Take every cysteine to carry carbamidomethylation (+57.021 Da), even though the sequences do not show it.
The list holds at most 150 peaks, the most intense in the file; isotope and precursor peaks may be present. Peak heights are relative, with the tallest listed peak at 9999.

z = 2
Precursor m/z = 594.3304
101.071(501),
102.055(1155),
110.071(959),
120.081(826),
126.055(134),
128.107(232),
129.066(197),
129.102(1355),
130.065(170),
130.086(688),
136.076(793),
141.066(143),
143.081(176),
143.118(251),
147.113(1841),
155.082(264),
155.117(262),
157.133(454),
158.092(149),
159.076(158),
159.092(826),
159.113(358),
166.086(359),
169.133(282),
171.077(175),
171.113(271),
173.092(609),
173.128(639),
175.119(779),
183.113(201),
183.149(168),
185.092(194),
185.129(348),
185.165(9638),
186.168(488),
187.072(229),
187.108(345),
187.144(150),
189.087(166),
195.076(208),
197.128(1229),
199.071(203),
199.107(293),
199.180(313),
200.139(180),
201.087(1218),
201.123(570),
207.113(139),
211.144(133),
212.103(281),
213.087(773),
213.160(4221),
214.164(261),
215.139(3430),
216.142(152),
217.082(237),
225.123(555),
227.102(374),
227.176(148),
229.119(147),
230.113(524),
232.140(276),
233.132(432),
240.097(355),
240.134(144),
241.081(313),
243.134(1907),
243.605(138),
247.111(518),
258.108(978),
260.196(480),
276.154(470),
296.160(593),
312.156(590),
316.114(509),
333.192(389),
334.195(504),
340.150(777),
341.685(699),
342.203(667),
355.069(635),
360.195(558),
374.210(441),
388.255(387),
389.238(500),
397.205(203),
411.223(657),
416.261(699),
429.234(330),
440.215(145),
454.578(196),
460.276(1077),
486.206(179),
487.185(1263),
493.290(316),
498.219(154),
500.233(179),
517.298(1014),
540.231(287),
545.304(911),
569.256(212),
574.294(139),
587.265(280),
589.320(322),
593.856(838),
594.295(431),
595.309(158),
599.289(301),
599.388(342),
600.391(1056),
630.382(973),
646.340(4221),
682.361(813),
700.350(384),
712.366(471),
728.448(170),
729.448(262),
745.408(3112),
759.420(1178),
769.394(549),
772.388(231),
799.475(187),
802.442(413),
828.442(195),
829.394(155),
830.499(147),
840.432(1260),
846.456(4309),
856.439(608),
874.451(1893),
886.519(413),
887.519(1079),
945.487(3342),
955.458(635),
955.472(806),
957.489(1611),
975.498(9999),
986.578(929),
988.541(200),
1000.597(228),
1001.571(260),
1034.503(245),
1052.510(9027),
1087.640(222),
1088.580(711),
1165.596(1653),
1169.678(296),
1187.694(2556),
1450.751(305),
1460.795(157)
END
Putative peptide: VIESLGEALEK (very high)
Modifications: none
Formula: C52H90N12O19
Theoretical neutral mass: 1186.6445 Da
Precursor mass error: +1.5 ppm
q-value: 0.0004
Precursor neutral mass: 1186.646 Da
Order not shown by the fragments: none
Fragment matches: 102.06 imm(E), 129.10 y1-H2O, 130.09 y1-NH3, 147.11 y1, 185.17 a2, 186.17 a2+i, 213.16 b2, 214.16 b2+i, 240.10 internal GEA-H2O, 258.11 internal GEA, 276.15 y2, 342.20 b3, 389.24 y3, 411.22 b4-H2O, 429.23 b4, 460.28 y4, 589.32 y5, 646.34 y6, 759.42 y7, 828.44 y8-H2O, 846.46 y8, 957.49 y9-H2O, 975.50 y9, 1088.58 y10

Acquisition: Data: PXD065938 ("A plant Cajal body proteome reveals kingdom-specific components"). Sample species: Nicotiana benthamiana. Sample details: material: leaf nuclear fractions and isolated Cajal bodies; extract: fluorescence-activated sorted nuclei and particles, crosslink reversed; method: label-free, Orbitrap Exploris 480, top20 HCD; pooled peak list. Proteins were cut into peptides with trypsin. Fragment peaks have been charge-reduced to 1+ wherever their charge could be determined.